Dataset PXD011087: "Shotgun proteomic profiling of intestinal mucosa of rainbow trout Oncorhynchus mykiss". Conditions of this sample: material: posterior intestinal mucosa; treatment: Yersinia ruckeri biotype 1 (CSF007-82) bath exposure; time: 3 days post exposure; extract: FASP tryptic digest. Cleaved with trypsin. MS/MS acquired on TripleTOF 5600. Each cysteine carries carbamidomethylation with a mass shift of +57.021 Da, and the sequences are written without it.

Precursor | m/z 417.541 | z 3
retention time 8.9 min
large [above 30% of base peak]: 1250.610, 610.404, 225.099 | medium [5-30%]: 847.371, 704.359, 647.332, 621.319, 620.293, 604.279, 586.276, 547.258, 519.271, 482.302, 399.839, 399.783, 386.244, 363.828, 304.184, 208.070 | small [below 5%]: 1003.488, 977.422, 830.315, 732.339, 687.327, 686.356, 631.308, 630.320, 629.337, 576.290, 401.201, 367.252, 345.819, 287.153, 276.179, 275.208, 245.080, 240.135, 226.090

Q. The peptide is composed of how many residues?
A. Residues: 10.

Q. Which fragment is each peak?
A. 1250.610 = precursor; 519.271 = y4; 604.279 = b5; 547.258 = b4; 704.359 = y6; 386.244 = y3-H2O; 647.332 = y5; 586.276 = b5-H2O; 847.371 = b7; 276.179 = a2; 630.320 = y5-NH3; 687.327 = y6-NH3; 287.153 = b2-NH3; 275.208 = y2; 629.337 = y5-H2O; 576.290 = a5; 732.339 = b6; 686.356 = y6-H2O

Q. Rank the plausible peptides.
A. RFNEGQDEKK
Chance of being right: 99%